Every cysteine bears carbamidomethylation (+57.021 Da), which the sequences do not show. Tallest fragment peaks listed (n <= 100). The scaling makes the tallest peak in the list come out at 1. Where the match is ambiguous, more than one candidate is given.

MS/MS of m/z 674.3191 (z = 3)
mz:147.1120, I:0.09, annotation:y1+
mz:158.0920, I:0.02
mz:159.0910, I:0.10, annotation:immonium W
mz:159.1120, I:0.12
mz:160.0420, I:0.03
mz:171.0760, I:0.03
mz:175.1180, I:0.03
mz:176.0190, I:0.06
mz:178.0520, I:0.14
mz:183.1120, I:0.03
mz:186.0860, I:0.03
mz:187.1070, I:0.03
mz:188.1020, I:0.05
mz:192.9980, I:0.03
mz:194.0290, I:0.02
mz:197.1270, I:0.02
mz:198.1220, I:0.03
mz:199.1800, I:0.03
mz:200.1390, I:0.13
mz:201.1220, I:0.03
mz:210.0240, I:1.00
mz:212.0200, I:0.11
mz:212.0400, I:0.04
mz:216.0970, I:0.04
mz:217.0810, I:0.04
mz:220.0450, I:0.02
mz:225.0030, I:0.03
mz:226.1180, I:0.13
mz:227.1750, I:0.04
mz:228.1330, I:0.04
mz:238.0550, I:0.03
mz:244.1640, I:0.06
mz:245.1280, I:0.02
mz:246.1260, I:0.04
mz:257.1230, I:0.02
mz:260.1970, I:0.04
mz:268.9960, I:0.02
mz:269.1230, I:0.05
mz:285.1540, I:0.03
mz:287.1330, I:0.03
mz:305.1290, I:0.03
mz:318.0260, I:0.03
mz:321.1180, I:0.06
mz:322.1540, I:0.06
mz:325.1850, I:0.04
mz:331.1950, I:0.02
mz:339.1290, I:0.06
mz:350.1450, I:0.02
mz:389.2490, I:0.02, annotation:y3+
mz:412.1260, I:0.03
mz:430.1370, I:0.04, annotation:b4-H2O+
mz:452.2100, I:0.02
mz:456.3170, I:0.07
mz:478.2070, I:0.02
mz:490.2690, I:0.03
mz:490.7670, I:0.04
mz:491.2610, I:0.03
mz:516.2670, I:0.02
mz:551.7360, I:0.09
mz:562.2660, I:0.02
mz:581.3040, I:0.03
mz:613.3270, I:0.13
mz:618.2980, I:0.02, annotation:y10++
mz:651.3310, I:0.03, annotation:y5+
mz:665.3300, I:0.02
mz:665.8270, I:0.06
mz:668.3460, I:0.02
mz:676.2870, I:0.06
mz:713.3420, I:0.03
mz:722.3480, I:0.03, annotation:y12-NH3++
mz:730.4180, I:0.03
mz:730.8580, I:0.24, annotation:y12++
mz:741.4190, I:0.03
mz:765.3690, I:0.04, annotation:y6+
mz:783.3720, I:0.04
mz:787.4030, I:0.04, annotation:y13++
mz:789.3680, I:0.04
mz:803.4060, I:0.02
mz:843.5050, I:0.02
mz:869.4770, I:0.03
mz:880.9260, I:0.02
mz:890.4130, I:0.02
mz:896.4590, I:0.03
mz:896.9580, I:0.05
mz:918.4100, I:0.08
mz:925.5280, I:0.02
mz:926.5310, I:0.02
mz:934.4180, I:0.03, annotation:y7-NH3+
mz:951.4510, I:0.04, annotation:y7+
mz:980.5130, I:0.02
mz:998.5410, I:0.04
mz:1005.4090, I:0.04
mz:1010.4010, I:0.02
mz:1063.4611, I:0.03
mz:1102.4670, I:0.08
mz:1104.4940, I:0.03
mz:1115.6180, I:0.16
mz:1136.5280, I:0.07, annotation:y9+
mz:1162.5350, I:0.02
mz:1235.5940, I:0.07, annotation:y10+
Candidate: EGTCLPQVGQWNMMNKK
How sure: 0.99
Other possibilities: none found
Modified residues: only the fixed ones
Molecular formula: C85H137N25O26S3
Error: +1.3 ppm
Cleavages seen: 9 of 16
Measured neutral mass: 2019.935 Da
Order not shown by the fragments: E1-C4, P6-Q7, G9-Q10, N15-K16

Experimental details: Derived from Arabidopsis thaliana. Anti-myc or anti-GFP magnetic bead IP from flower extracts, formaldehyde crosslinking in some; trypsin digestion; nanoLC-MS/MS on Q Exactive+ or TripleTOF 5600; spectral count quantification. Protease used: trypsin.